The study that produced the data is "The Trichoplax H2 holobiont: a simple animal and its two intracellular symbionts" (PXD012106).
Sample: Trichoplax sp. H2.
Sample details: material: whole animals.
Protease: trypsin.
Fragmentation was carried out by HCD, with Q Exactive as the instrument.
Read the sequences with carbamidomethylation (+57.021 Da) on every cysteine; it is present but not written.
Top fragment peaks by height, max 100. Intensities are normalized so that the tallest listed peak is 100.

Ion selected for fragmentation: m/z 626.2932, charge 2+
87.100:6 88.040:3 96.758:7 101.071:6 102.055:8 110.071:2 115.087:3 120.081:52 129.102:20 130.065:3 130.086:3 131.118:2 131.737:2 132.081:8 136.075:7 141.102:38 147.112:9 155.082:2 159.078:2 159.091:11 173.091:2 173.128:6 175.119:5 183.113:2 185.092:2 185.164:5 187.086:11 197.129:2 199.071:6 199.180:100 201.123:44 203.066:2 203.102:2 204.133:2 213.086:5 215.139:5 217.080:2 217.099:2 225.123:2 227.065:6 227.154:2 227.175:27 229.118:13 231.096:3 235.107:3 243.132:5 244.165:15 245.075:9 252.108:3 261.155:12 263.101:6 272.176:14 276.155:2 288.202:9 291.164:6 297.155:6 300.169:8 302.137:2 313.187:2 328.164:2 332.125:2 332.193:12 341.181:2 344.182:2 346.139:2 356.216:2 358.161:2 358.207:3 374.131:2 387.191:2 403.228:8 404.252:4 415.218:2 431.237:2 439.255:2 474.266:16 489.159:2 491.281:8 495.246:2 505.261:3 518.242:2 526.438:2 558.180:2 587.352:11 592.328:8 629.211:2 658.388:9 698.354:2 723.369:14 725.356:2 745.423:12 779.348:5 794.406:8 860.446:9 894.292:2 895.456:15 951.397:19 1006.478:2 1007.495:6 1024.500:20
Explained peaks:
mz,ion
147.112,y1 +K
204.133,y2 +G
261.155,y3 +G
332.193,y4 +A
403.228,y5 +A
474.266,y6 +A
587.352,y7 +L
658.388,y8 +A
745.423,y9 +S
860.446,y10 +D
245.075,b2 +ED
129.102,y1-H2O
130.086,y1-NH3
227.065,b2-H2O
374.131,b3-H2O
489.159,b4-H2O
102.055,a1
217.080,a2
88.040,D immonium
120.081,F immonium
Top candidate: EDFDSALAAAGGK, 99%
Theoretical neutral mass: 1250.5779 Da
Error: -4.8 ppm
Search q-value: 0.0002
Observed mass: 1250.572 Da
Order not shown by the fragments: E1-D2
Likely interfering peptide: LIETAMTSLGSK (2+), giving b2 227.175, y3 291.164, b3 356.216, y4 404.252, y5 491.281, y6 592.328, y7 723.369, y8 794.406, y9 895.456, y10 1024.500